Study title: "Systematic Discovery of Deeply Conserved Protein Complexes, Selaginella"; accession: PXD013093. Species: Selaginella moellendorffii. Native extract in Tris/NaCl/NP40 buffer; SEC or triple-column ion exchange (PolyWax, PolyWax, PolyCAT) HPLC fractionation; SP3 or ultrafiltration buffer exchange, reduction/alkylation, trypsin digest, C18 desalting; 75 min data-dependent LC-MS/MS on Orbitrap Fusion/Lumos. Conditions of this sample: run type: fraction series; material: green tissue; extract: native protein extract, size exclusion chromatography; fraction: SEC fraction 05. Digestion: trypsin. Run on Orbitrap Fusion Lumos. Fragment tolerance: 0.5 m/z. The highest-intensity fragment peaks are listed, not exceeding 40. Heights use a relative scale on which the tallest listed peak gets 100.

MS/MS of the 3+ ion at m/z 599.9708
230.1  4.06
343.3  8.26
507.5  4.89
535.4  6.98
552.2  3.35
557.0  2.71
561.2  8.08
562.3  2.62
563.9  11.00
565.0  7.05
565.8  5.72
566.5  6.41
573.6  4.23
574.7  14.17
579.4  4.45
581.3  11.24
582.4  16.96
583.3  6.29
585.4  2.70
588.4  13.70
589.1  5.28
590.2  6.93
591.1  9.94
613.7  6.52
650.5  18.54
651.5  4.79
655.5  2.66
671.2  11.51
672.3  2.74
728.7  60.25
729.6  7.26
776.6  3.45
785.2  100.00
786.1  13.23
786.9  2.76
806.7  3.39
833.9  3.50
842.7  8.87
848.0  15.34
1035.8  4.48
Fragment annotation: {"535.4": "y5", "650.5": "y6 +D", "507.5": "y9(2+) +HLI", "563.9": "y10(2+) +L", "613.7": "y11(2+) +V", "671.2": "y12(2+) +D", "728.7": "y13(2+) +D", "785.2": "y14(2+) +L", "842.7": "y15(2+) +D", "230.1": "b2 +ND", "343.3": "b3 +L", "574.7": "b10(2+)", "655.5": "b6-NH3", "651.5": "y6 13C"}
Top candidate: NDLDDVLHLIDSSVSR
Match probability: 99%
Modified residues: none | Theoretical neutral mass: 1796.8905 Da | Share of listed intensity explained: 60% | Bonds covered: 9 of 15 | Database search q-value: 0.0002 | Source protein: CASTOR/POLLUX/SYM8 ion channel conserved domain-containing protein (SELMODRAFT_155112, D8SGE5) | Residues: 422-437 | Neutral mass: 1796.891 Da | Order not fixed by the main ion series: H8-I10, S12-R16